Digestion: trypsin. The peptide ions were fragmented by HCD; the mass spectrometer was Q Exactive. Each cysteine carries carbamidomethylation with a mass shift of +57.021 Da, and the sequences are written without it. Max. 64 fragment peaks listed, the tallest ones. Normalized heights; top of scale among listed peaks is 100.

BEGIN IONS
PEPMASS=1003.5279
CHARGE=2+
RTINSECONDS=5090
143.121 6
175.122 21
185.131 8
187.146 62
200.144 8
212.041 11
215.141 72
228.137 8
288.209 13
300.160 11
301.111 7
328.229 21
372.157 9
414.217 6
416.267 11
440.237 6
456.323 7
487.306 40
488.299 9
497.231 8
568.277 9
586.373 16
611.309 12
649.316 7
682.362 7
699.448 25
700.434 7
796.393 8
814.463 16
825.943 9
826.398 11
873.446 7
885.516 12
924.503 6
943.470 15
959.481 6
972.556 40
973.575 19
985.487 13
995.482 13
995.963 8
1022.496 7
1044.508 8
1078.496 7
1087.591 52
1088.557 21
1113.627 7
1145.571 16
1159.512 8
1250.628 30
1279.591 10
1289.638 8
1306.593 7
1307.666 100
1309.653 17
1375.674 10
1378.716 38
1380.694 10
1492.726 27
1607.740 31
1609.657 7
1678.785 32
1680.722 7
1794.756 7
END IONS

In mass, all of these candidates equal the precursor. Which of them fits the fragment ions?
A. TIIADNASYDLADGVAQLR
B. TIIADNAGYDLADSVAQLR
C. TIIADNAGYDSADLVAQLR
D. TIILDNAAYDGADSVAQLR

The answer is C. Matched fragment ions of the b and y series: 11 for A, 14 for B, 17 for C and 7 for D.

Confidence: confident
Identified fragments: 175.122 is y1, 185.131 is internal IA, 187.146 is a2, 215.141 is b2, 288.209 is y2, 300.160 is internal IAD, 328.229 is b3, 372.157 is internal ADNA, 416.267 is y3, 487.306 is y4, 586.373 is y5, 611.309 is b6-NH3, 699.448 is y6, 814.463 is y7, 885.516 is y8, 972.556 is y9, 1087.591 is y10, 1250.628 is y11, 1289.638 is y12-H2O, 1307.666 is y12, 1378.716 is y13, 1492.726 is y14, 1607.740 is y15, 1678.785 is y16